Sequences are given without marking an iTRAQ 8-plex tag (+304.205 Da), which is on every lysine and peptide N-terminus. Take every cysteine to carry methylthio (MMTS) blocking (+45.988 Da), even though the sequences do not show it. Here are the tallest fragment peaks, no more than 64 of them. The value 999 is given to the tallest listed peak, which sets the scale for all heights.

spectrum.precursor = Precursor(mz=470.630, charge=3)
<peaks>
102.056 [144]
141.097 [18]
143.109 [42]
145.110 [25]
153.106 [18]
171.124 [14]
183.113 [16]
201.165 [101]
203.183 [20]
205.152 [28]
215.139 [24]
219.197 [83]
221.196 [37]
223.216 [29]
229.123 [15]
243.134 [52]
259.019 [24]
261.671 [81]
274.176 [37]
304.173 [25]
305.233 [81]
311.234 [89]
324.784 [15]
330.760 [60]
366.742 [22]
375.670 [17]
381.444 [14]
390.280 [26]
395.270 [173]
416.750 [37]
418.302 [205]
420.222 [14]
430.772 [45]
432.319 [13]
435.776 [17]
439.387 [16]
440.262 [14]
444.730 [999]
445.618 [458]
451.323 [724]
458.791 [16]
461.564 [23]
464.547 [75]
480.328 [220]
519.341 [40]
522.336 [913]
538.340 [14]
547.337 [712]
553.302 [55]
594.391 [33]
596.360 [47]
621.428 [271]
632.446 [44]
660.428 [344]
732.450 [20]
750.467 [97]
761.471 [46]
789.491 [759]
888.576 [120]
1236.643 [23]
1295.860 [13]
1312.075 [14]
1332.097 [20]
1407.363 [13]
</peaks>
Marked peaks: y(1) (451.323) | y(2) (522.336) | y(2)^2 (261.671) | y(3) (621.428) | y(4) (750.467) | b(1) (418.302) | b(2) (547.337) | b(3) (660.428) | b(4) (789.491) | y(4)-H2O (732.450) | y(4)-H2O^2 (366.742) | a(2) (519.341) | a(3) (632.446) | a(4) (761.471) | int. EI-CO (215.139) | int. EV (229.123) | int. EI (243.134) | imm E (102.056)
Call: LEIEVAK 0.50 or IELEVAK 0.50
These differ only by I and L, which have the same mass.

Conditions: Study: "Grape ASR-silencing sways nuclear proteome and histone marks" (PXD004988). The material is from Vitis vinifera. The sample was digested using trypsin. The data come from LTQ Orbitrap Velos.